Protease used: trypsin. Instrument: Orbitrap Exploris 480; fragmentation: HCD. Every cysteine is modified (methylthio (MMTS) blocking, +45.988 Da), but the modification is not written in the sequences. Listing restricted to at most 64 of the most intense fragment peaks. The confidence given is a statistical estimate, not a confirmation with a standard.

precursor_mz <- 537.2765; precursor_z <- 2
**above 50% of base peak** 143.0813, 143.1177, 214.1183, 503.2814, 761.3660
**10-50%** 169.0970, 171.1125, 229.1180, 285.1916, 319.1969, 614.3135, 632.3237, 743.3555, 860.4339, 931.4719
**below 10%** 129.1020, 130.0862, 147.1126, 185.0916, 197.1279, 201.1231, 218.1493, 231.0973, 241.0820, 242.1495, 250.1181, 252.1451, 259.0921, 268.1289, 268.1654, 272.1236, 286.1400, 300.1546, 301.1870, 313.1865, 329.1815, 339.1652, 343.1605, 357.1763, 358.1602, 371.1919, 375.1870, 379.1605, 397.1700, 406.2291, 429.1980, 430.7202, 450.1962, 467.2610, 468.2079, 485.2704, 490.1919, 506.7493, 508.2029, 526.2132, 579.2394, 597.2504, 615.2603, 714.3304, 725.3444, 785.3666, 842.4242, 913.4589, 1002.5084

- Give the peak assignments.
  147.1126 [y1] | 218.1493 [y2] | 319.1969 [y3] | 406.2291 [y4] | 503.2814 [y5] | 252.1451 [y5 2+] | 632.3237 [y6] | 761.3660 [y7] | 860.4339 [y8] | 430.7202 [y8 2+] | 931.4719 [y9] | 1002.5084 [y10] | 143.0813 [b2] | 214.1183 [b3] | 313.1865 [b4] | 129.1020 [y1-H2O] | 130.0862 [y1-NH3] | 201.1231 [y2-NH3] | 301.1870 [y3-H2O] | 485.2704 [y5-H2O] | 614.3135 [y6-H2O] | 743.3555 [y7-H2O] | 842.4242 [y8-H2O] | 913.4589 [y9-H2O] | 285.1916 [a4] | 143.1177 [internal AV-CO] | 171.1125 [internal AV] | 185.0916 [internal PS] | 229.1180 [internal VE] | 231.0973 [internal EE-CO] | 241.0820 [internal EE-H2O] | 242.1495 [internal AAV] | 259.0921 [internal EE] | 268.1289 [internal PST-H2O] | 286.1400 [internal PST] | 300.1546 [internal AVE] | 357.1763 [internal PSTA] | 358.1602 [internal VEE] | 371.1919 [internal AAVE] | 429.1980 [internal AVEE]

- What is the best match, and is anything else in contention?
  * AAAVEEPSTAK (99%)

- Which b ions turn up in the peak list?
  b2, b3 and b4.